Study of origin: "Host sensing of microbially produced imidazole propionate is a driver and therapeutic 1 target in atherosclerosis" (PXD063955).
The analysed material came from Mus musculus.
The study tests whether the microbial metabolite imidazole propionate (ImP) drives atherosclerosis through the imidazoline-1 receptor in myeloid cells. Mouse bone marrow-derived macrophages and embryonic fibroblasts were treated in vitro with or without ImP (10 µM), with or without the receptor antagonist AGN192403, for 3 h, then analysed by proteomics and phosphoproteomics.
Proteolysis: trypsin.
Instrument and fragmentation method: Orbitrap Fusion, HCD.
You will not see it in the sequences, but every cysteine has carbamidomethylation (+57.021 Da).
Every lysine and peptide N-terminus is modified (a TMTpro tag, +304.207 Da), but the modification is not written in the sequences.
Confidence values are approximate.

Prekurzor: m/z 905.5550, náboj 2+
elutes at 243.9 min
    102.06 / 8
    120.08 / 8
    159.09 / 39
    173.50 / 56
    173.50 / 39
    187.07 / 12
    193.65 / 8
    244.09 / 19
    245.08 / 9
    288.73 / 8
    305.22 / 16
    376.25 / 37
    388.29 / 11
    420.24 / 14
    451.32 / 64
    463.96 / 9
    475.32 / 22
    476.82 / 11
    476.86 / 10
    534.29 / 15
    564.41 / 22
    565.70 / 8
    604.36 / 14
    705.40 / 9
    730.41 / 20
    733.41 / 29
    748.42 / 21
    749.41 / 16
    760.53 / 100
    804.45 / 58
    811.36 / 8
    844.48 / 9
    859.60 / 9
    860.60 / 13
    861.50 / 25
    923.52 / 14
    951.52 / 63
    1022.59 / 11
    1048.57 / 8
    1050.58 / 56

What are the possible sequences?
AVEEAFVPVIK
Confidence: 0.99

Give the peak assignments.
[(102.06, "imm E"), (120.08, "imm F"), (305.22, "cleaved tag"), (376.25, "b(1)"), (451.32, "y(1)"), (475.32, "b(2)"), (564.41, "y(2)"), (604.36, "b(3)"), (733.41, "b(4)"), (760.53, "y(4)"), (804.45, "b(5)"), (859.60, "y(5)"), (923.52, "a(6)"), (951.52, "b(6)"), (1022.59, "a(7)"), (1050.58, "b(7)")]